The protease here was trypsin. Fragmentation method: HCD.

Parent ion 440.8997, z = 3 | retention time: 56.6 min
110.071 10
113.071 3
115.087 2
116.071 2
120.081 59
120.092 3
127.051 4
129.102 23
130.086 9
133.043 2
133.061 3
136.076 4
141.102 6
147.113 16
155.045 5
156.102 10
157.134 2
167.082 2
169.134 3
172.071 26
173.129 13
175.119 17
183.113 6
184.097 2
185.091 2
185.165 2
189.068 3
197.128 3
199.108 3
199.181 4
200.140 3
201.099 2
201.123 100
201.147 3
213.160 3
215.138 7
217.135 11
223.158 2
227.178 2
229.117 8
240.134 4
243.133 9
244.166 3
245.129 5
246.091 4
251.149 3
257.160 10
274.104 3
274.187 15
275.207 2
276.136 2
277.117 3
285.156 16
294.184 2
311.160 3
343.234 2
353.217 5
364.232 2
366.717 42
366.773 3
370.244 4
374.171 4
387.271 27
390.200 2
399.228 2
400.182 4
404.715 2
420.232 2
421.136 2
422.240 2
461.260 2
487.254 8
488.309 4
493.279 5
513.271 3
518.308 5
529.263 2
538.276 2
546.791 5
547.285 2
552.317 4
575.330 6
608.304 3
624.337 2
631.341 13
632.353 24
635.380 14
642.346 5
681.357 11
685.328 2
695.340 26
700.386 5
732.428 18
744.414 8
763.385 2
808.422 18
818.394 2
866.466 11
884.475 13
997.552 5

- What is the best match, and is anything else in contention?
  #1 DIGNIISDAM[+15.9949]KK 0.99

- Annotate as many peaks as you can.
  129.102 is y1-H2O+ | 130.086 is y1-NH3+ | 147.113 is y1+ | 201.123 is a2+ | 229.117 is b2+ | 274.104 is internal-SDA | 275.207 is y2+ | 285.156 is internal-IGN | 400.182 is b4+ | 404.715 is y7++ | 421.136 is internal-SDAM[+15.9949] | 422.240 is y3+ | 461.260 is y8++ | 493.279 is y4+ | 513.271 is b5+ | 538.276 is y10-NH3++ | 546.791 is y10++ | 608.304 is y5+ | 631.341 is y6-CH4SO+ | 695.340 is y6+ | 808.422 is y7+

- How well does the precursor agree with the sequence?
  The calculated m/z is 440.8991, so the error is +1.3 ppm.

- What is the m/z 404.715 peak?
  m/z 404.715 is due to y7++, that is, the last 7 residues (ISDAMKK), charge 2+.